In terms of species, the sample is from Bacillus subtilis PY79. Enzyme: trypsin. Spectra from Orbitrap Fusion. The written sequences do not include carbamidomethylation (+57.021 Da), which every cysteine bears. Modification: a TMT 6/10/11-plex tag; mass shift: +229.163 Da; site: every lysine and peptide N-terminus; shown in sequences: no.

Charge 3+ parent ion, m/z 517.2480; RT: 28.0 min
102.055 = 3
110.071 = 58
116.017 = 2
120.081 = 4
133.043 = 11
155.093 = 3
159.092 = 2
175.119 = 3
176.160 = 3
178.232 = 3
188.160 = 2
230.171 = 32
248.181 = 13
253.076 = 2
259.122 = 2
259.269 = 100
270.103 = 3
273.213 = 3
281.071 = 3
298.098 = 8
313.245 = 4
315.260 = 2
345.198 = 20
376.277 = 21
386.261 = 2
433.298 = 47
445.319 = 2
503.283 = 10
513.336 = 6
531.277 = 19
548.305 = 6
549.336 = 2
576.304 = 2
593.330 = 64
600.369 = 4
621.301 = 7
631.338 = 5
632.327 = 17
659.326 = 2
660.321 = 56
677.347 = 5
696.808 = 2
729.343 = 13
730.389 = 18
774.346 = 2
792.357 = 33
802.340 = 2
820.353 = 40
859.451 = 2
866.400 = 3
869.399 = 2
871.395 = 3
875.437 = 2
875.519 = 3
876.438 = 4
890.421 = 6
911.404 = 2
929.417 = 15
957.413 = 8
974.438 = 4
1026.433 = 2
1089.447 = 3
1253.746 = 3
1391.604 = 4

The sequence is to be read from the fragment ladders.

The uncharged mass of the precursor at m/z 517.2480 (3+) is 1548.722 Da.

Beginning at water plus a proton (19.018), read the y ions from the C-terminus:
y1 376.277: +357.259 = K(+229.16)
y2 433.298: +57.021 = G
y3 593.330: +160.032 = C(+57.02)
y4 730.389: +137.059 = H
y5 890.421: +160.032 = C(+57.02)
What remains between the final y ion and the whole peptide (MH+)? 659.31 = a gap, left open

b series, N-terminal residue first, counted from a proton (1.007):
b1 345.198: +344.191 = D with the terminal +229.16
b2 531.277: +186.079 = W
b3 660.321: +129.044 = E
b4 820.353: +160.032 = C(+57.02)
b5 957.413: +137.060 = H
Taking water and the last b ion from MH+ leaves 574.31 = a gap, left open

DWECHCGK matches; calculated mass 1548.722 Da.

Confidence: high
Fragment ions: 102.055 -> E immonium | 110.071 -> H immonium | 133.043 -> C(cam) immonium | 159.092 -> W immonium | 230.171 -> intact tag | 270.103 -> internal-CH-CO | 298.098 -> internal-CH | 345.198 -> b1 | 376.277 -> y1 | 433.298 -> y2 | 503.283 -> a2 | 531.277 -> b2 | 576.304 -> y3-NH3 | 593.330 -> y3 | 632.327 -> a3 | 660.321 -> b3 | 730.389 -> y4 | 792.357 -> a4 | 802.340 -> b4-H2O | 820.353 -> b4 | 890.421 -> y5 | 929.417 -> a5 | 957.413 -> b5